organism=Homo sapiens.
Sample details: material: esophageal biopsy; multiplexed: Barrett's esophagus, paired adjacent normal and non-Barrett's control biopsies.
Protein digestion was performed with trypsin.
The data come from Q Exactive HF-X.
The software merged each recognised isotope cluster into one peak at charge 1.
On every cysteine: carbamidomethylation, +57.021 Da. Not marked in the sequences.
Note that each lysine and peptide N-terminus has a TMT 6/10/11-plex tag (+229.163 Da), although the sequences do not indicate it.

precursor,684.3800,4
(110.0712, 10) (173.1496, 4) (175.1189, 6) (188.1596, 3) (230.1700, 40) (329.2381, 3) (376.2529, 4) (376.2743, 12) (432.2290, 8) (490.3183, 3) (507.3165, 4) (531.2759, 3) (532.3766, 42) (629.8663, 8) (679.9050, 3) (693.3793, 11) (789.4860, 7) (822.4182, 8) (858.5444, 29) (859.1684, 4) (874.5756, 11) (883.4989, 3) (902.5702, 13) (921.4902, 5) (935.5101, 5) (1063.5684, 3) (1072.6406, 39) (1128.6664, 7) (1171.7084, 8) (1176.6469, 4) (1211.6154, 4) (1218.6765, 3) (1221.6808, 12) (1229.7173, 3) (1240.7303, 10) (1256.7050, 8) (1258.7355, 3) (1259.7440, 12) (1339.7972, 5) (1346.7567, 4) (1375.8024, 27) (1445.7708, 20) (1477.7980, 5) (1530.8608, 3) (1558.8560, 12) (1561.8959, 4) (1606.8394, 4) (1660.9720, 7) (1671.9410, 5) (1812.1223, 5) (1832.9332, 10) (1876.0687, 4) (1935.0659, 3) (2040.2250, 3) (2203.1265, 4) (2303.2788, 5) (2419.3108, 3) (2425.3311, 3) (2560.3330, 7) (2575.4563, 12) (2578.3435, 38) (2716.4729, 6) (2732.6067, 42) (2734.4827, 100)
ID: SDKLPEEMGLLQGSSGDKR
Est. probability: 99%
Elemental formula: C108[13C]12H203N28[15N]3O38S | Precursor mass error: -1.1 ppm | From protein: Cell surface glycoprotein MUC18 (MCAM, P43121) | Measured neutral mass: 2733.491 Da | Order not fixed by the main ion series: S1-D2, P5-E6, G13-D17
Labelled peaks: y1 175.1189; y2 532.3766; y7 935.5101; y8 1063.5684; y9 1176.6469; y11 1346.7567; y12 1477.7980; y13 1606.8394; y15 1832.9332; y17 2303.2788; b2 432.2290; b3 789.4860; b4 902.5702; b6 1128.6664; b9 1445.7708; b10 1558.8560; b11 1671.9410; b17 2203.1265; a4 874.5756; a10 1530.8608; parent 2734.4827; intact tag 230.1700